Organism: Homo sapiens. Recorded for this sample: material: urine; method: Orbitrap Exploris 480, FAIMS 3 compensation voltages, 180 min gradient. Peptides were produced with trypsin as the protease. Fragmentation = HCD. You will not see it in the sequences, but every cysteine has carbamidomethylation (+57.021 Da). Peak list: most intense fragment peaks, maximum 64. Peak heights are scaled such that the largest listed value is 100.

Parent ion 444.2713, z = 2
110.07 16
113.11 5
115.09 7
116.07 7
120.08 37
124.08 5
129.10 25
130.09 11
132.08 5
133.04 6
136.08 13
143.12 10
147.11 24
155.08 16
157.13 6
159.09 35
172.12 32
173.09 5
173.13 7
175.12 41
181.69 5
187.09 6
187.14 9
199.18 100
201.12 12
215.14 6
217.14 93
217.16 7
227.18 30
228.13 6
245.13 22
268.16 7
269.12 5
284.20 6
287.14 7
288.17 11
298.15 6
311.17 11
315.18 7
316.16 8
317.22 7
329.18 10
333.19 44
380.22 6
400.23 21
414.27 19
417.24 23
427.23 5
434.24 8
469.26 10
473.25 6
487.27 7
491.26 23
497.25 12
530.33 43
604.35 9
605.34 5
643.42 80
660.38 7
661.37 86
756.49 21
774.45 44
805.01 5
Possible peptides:
1. LIGLGTWK, 0.50
2. ILGLGTWK, 0.50
Measured neutral mass: 886.528 Da
Interpreted peaks (best match):
147.11  y(1)+
333.19  y(2)+
434.24  y(3)+
491.26  y(4)+
604.35  y(5)+
661.37  y(6)+
774.45  y(7)+
227.18  b(2)+
284.20  b(3)+
129.10  y(1)-H2O+
130.09  y(1)-NH3+
315.18  y(2)-H2O+
316.16  y(2)-NH3+
473.25  y(4)-H2O+
199.18  a(2)+
228.13  internal GLG
329.18  internal GLGT
159.09  imm W